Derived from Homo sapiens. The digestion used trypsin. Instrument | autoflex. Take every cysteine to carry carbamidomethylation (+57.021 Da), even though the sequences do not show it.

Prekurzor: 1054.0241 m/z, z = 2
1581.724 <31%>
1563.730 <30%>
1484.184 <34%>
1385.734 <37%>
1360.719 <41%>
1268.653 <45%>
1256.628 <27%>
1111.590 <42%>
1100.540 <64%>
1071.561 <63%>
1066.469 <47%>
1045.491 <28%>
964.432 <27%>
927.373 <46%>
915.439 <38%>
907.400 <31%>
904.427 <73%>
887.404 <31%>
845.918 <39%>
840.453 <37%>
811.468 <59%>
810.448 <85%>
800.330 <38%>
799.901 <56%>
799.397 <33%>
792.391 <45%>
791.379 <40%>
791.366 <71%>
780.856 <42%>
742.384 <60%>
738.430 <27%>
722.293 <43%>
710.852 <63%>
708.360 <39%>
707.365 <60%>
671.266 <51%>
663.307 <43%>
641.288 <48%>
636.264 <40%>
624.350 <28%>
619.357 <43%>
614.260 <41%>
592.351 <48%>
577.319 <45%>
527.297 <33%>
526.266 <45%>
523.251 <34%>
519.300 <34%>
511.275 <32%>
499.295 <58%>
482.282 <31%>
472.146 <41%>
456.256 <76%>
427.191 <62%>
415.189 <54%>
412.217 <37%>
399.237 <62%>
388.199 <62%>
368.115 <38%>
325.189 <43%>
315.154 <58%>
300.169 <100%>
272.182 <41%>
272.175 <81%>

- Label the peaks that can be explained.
  y6 636.264
y8 907.400
y17++ 904.427
b2 300.169
b3 399.237
b4 527.297
b5 624.350
b7 810.448
y10-H3PO4 1071.561
y14-H3PO4 1385.734
y15-NH3 1563.730
a2 272.175
precursor-NH3++ 1045.491
int. QPVS 412.217

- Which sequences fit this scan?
  WIVQPVSGAVYDRPGAS(ph)PK
Match confidence: firm

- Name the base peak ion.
  What appears at m/z 300.169 is b2, namely the first 2 residues (WI), charge 1+.